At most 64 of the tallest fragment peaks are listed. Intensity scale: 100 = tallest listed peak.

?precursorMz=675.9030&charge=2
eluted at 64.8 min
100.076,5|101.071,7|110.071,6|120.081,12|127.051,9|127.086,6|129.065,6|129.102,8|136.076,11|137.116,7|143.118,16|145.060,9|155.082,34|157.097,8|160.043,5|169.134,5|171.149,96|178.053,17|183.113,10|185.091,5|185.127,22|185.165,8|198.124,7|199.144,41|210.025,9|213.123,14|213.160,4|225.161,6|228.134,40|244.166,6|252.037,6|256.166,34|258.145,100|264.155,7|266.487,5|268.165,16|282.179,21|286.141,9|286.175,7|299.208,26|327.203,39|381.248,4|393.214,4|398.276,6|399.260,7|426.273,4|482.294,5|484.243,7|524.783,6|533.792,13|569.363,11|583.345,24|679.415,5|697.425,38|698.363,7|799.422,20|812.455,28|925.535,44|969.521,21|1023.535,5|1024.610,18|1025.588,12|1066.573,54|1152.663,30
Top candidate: VLNVLRHWVSK
Chance of being right: 0.90
Not ruled out: none close
Calculated mass: 1349.7932 Da
Precursor error: -1.3 ppm
Explained intensity: 18%
Backbone bonds with an ion: 4 of 10
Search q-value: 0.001
Neutral mass: 1349.791 Da
Labelled peaks: 110.071 -> imm. H; 129.102 -> y1-H2O; 185.165 -> a2; 213.160 -> b2; 299.208 -> a3; 327.203 -> b3; 398.276 -> a4; 426.273 -> b4; 812.455 -> y6; 925.535 -> y7; 1024.610 -> y8

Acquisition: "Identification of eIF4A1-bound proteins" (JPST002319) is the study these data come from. Sample from Homo sapiens. Sample conditions: strain: HEK293; material: cells; extract: streptavidin pulldown; silac mix: light naive cells vs heavy SBP-tagged eIF4A1-expressing cells. The protease here was trypsin. Spectra were acquired on Q Exactive.